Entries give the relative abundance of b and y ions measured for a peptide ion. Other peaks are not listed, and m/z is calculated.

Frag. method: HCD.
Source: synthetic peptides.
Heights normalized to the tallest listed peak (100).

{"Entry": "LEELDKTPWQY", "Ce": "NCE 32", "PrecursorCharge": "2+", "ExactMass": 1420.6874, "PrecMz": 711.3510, "mzs": [1179.568,1112.562,1050.526,937.441,926.483,829.430,822.414,728.383,694.320,620.814,600.288,593.272,556.785,496.219,485.261,372.177,310.140,243.134,182.081], "intensities": [17,14,15,23,6,36,10,9,15,3,9,55,4,4,6,45,25,100,21], "ann": ["y9","b9","y8","y7","b8","b7","y6","b6","y5","b10++","b5","y4","b9++","y3","b4","b3","y2","b2","y1"]}

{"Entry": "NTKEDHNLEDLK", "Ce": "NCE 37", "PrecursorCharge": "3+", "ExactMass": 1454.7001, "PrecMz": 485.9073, "mzs": [1112.522,983.479,868.452,731.393,725.321,671.336,620.812,617.350,598.763,588.262,556.765,541.249,504.266,476.728,434.730,420.186,375.224,363.164,260.197,216.098,147.113], "intensities": [5,3,6,14,14,7,15,9,5,5,3,2,12,3,3,29,14,18,100,10,81], "ann": ["y9","y8","y7","y6","b6","y11++","y10++","y5","b10++","b5","y9++","b9++","y4","b8++","y7++","b7++","y3","b6++","y2","b2","y1"]}

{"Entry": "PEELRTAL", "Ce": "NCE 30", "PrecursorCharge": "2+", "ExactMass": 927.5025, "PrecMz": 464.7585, "mzs": [831.457,797.415,726.378,702.414,625.330,573.372,469.229,460.288,399.211,363.693,356.145,313.169,227.103,203.139,132.102], "intensities": [100,5,2,85,3,26,1,8,13,5,8,2,28,2,8], "ann": ["y7","b7","b6","y6","b5","y5","b4","y4","b7++","b6++","b3","b5++","b2","y2","y1"]}

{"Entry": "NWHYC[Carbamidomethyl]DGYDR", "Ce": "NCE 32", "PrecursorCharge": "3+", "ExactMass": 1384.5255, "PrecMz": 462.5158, "mzs": [1085.411,948.352,785.288,636.249,625.258,601.252,543.209,510.231,453.209,438.188,301.130,290.146,227.108,175.119], "intensities": [3,42,26,6,56,3,32,100,40,8,12,69,7,59], "ann": ["y8","y7","y6","y9++","y5","b4","y8++","y4","y3","b3","b2","y2","y3++","y1"]}

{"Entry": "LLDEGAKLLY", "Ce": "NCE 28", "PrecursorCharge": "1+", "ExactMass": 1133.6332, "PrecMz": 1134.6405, "mzs": [1021.556,953.567,908.472,840.483,793.445,727.398,664.403,607.381,599.304,536.344,528.266,471.245,342.202,227.175], "intensities": [1,81,6,100,10,40,7,4,25,20,5,4,4,2], "ann": ["y9","b9","y8","b8","y7","b7","y6","y5","b6","y4","b5","b4","b3","b2"]}

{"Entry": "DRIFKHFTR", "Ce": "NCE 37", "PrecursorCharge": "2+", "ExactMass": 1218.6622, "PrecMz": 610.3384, "mzs": [948.541,944.510,835.457,797.442,688.389,660.383,560.294,552.825,532.288,474.774,472.759,423.235,418.232,385.219,344.698,276.167,272.135,175.119], "intensities": [37,5,34,6,20,16,34,100,6,6,5,17,9,6,5,18,22,53], "ann": ["y7","b7","y6","b6","y5","b5","y4","y8++","b4","y7++","b7++","y3","y6++","b3","y5++","y2","b2","y1"]}